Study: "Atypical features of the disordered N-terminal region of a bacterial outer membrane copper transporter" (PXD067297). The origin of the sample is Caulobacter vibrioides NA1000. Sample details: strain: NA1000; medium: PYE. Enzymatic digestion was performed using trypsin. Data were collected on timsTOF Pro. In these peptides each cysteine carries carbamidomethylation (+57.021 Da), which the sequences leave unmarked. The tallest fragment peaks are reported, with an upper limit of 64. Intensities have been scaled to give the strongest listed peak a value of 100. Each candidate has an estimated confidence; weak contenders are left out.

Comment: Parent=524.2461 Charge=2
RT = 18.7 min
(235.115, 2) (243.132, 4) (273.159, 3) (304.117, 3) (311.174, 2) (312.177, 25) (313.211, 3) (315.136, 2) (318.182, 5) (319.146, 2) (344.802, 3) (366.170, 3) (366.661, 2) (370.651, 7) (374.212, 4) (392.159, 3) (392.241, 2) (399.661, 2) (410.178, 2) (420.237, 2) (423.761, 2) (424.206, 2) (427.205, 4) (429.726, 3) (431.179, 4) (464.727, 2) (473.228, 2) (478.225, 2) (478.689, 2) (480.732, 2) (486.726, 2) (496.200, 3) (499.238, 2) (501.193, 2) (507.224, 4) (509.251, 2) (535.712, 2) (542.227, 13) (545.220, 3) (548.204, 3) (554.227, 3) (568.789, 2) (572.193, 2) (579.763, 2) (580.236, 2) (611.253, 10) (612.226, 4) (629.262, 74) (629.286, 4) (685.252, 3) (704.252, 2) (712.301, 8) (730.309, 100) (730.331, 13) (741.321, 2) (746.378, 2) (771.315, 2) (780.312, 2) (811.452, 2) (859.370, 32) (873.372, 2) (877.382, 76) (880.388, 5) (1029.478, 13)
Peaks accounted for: 312.177 [y2]; 315.136 [y5^2]; 318.182 [b3]; 410.178 [y3-NH3]; 427.205 [y3]; 486.726 [y8-H2O^2]; 542.227 [y4]; 611.253 [y5-H2O]; 629.262 [y5]; 712.301 [y6-H2O]; 730.309 [y6]; 859.370 [y7-H2O]; 873.372 [b8]; 877.382 [y7]
Candidate sequences:
* GLFTSDDHR: firm
Modifications: none
Elemental formula: C44H66N14O16
Monoisotopic mass: 1046.4781 Da
Explained intensity: 69%
Bond coverage: 7 of 8
Organism: Caulobacter vibrioides